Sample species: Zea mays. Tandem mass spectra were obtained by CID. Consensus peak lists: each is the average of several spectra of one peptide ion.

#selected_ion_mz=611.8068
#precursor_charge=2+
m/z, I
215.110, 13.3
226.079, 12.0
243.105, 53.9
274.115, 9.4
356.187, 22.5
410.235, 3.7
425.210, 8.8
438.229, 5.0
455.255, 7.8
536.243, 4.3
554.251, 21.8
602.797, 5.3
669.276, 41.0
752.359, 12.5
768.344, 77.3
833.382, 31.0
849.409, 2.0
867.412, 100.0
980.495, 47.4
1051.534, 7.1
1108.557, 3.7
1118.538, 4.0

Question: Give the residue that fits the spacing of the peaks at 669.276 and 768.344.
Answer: It works out to 99.068, which fits valine (V) (residue mass 99.068).

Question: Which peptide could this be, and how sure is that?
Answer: NGAIVVDEYSR
Conf.: near certain
Alternatives: none found

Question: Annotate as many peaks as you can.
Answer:
* 867.412 = y7
* 768.344 = y6
* 243.105 = b3
* 980.495 = y8
* 669.276 = y5
* 356.187 = b4
* 554.251 = y4
* 215.110 = a3
* 226.079 = b3-NH3
* 425.210 = y3
* 455.255 = b5
* 1051.534 = y9
* 602.797 = p-H2O(2+)
* 438.229 = b5-NH3
* 536.243 = y4-H2O
* 1108.557 = y10
* 849.409 = y7-H2O

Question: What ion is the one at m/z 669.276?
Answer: The ion y5 accounts for m/z 669.276: the last 5 residues (DEYSR), charge 1+.